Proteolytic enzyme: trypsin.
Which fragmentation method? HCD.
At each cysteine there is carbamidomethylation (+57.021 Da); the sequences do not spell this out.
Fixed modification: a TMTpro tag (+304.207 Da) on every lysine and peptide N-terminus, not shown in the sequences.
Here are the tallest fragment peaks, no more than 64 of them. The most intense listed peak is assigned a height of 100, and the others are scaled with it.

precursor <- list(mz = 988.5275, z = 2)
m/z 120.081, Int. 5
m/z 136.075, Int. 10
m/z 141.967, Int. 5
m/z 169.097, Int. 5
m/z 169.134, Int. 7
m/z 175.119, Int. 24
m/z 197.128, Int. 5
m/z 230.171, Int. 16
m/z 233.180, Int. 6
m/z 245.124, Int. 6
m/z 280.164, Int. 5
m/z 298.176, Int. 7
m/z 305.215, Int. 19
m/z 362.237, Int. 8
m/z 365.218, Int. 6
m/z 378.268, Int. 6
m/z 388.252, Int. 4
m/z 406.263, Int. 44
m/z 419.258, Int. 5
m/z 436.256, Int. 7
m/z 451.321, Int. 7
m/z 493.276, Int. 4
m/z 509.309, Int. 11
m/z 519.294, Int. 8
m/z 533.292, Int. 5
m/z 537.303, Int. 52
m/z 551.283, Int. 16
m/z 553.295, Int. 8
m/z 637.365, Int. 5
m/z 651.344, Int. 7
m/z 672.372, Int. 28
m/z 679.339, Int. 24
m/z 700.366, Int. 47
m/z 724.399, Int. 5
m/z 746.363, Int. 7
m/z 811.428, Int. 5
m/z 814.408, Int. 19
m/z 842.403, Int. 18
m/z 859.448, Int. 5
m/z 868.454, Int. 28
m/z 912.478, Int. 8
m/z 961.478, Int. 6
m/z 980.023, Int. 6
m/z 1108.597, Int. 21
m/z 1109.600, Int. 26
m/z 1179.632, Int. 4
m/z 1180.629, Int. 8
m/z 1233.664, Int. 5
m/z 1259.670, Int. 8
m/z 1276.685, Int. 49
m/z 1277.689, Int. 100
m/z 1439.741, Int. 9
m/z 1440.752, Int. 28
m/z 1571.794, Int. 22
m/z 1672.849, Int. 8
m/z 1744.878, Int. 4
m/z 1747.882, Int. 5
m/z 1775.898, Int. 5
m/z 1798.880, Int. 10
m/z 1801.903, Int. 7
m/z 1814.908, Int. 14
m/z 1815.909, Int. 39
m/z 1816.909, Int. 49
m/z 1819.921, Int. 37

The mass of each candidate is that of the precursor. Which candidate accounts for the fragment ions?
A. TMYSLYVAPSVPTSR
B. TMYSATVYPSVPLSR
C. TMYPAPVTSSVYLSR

Candidate C: TMYPAPVTSSVYLSR.

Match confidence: high, 99%
Assignments:
175.12  y1
637.37  y5
724.40  y6
811.43  y7
912.48  y8
1108.60  y10
1179.63  y11
1276.69  y12
1439.74  y13
406.26  b1
537.30  b2
700.37  b3
868.45  b5
245.12  y2-NH3
1259.67  y12-NH3
519.29  b2-H2O
378.27  a1
509.31  a2
672.37  a3
980.02  p-NH3^2
280.16  int(PVT-H2O)
298.18  int(PVT)
365.22  int(PAPV)
553.30  int(PAPVTS)
136.08  Y immonium
305.22  intact tag
1109.60  y10 13C